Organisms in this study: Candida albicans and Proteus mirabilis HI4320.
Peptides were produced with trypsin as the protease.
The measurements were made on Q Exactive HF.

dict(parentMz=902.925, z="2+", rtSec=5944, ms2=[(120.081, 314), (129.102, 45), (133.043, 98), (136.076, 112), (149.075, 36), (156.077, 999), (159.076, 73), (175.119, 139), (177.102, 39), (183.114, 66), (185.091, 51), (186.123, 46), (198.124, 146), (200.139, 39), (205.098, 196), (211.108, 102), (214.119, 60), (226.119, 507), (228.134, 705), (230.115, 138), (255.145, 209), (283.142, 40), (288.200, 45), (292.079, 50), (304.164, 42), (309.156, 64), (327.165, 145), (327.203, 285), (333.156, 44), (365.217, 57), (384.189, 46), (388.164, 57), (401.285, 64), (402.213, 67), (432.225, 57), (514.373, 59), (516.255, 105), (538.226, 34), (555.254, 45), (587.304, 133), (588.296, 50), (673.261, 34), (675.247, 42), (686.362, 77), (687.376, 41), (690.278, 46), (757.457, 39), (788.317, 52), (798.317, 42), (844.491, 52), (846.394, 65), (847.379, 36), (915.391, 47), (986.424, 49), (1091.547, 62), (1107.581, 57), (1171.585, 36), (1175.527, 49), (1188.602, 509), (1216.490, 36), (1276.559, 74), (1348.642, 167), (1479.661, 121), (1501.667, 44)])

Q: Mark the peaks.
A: 156.077 [y1], 255.145 [y2], 402.213 [y3], 516.255 [y4], 587.304 [y5], 686.362 [y6], 846.394 [y7], 1175.527 [y11], 1276.559 [y12], 1501.667 [y14], 205.098 [b2], 304.164 [b3], 177.102 [a2], 309.156 [internal PQT-H2O], 327.165 [internal PQT], 333.156 [internal ANF], 384.189 [internal PQTG], 432.225 [internal VANF], 555.254 [internal PQTGGN], 120.081 [immonium F], 133.043 [immonium C(cam)]

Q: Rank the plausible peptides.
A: FGVPQTGGNTC[Carbamidomethyl]VANFVH
Est. probability: 99%
Competing matches: n/a

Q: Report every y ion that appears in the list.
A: y1, y2, y3, y4, y5, y6, y7, y11, y12 and y14.